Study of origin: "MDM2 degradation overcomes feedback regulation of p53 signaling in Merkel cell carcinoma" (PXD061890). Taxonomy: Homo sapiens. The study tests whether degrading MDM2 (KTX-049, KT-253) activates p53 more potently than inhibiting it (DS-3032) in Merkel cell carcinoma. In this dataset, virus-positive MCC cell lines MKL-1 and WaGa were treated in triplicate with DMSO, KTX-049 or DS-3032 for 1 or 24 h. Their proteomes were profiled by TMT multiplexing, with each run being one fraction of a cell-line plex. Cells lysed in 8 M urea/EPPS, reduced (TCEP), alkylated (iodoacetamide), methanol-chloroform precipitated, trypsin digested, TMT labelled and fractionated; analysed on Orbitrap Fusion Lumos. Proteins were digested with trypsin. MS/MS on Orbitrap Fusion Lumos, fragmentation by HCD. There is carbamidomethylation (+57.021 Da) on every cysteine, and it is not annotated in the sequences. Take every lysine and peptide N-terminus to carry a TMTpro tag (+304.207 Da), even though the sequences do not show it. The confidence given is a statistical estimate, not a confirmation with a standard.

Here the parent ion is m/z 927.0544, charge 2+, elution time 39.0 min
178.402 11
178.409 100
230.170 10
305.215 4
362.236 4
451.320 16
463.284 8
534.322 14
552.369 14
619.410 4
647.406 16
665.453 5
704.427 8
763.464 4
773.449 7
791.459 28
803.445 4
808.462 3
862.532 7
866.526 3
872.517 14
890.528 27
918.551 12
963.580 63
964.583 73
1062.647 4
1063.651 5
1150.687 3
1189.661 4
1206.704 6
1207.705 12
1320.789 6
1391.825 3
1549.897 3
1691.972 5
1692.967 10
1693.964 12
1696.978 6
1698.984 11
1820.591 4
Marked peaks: 451.320 = y1; 552.369 = y2; 665.453 = y3; 866.526 = y6; 963.580 = y7; 1062.647 = y8; 1206.704 = y10; 362.236 = b1; 463.284 = b2; 534.322 = b3; 647.406 = b4; 704.427 = b5; 791.459 = b6; 890.528 = b7; 773.449 = b6-H2O; 872.517 = b7-H2O; 619.410 = a4; 763.464 = a6; 862.532 = a7; 305.215 = whole tag; 964.583 = y7+i
Candidates:
1) GTALGSVPGGSITK 99%
Modified residues: only the fixed ones | Protein match: Nuclear receptor corepressor 2 (NCOR2, Q9Y618) | Position in protein: 1197-1210 | Measured neutral mass: 1852.094 Da | Residues the ladder does not order: G9-S11